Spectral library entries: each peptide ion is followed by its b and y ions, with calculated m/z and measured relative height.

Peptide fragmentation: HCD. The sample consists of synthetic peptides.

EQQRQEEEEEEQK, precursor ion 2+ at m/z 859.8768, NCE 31
BEGIN PEAKS
> 147.113,460 y1
> 258.108,100 b2
> 275.171,739 y2
> 404.214,170 y3
> 533.257,270 y4
> 542.268,160 b4
> 593.752,200 b9^2
> 658.273,270 b10^2
> 662.299,270 y5
> 795.356,170 y12^2
> 799.369,150 b6
> 928.412,260 b7
> 1057.454,500 b8
> 1186.497,629 b9
> 1315.540,729 b10
> 1444.582,999 b11
> 1572.641,270 b12
END PEAKS

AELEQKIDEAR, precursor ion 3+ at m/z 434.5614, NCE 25
BEGIN PEAKS
> 175.119,20 y1
> 201.087,320 b2
> 246.156,90 y2
> 314.171,20 b3
> 366.206,40 y6^2
> 375.199,60 y3
> 430.235,110 y7^2
> 490.226,150 y4
> 494.757,160 y8^2
> 551.299,999 y9^2
> 603.310,130 y5
> 615.820,160 y10^2
> 731.405,60 y6
> 859.463,30 y7
END PEAKS

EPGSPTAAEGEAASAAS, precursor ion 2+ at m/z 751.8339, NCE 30
BEGIN PEAKS
> 106.050,102 y1
> 177.087,272 y2
> 248.124,45 y3
> 284.124,114 b3
> 371.156,114 b4
> 640.294,170 b7
> 711.331,375 b8
> 840.373,568 b9
> 897.395,250 b10
> 1026.438,999 b11
> 1097.475,443 b12
> 1168.512,193 b13
END PEAKS

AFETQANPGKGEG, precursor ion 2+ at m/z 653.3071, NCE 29
BEGIN PEAKS
> 219.113,440 b2
> 262.103,50 y3
> 348.155,150 b3
> 390.198,40 y4
> 447.220,40 y5
> 449.203,50 b4
> 544.273,999 y6
> 577.262,120 b5
> 648.299,70 b6
> 658.315,290 y7
> 729.353,360 y8
> 762.342,60 b7
> 857.411,140 y9
> 958.459,350 y10
> 1087.501,210 y11
END PEAKS